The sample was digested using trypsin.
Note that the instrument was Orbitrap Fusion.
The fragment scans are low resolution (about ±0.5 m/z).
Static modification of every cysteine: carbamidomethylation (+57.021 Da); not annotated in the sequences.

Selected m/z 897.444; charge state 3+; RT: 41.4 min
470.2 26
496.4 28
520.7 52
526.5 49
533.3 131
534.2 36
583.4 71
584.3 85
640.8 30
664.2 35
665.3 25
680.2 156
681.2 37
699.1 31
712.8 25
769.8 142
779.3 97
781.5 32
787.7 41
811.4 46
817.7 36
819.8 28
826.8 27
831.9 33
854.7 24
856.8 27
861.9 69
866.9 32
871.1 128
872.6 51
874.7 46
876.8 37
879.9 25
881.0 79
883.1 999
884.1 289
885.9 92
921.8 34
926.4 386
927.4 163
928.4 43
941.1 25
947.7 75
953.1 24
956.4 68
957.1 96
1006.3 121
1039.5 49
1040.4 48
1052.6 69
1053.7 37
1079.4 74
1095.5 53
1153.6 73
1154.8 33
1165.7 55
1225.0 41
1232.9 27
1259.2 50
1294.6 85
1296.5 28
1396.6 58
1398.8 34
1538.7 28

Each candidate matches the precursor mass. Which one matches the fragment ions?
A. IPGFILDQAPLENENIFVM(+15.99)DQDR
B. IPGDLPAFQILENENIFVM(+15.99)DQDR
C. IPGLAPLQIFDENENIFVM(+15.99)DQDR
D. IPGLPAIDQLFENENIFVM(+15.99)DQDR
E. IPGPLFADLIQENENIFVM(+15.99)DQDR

Candidate B. The number of matched b and y ions is 14 for A, 17 for B, 11 for C, 12 for D and 13 for E.

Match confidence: confident
Interpreted peaks: 883.1 b16 2+, 926.4 y7, 927.4 y7 isotope, 680.2 y5, 769.8 b14 2+, 533.3 y4, 1006.3 b18 2+, 779.3 y6, 1294.6 b12, 1153.6 y9, 583.4 b11 2+, 1052.6 b10, 1396.6 y11, 1165.7 b11, 1039.5 y8, 811.4 b8, 681.2 y5 isotope, 1053.7 b10 isotope, 534.2 y4 isotope, 819.8 y13 2+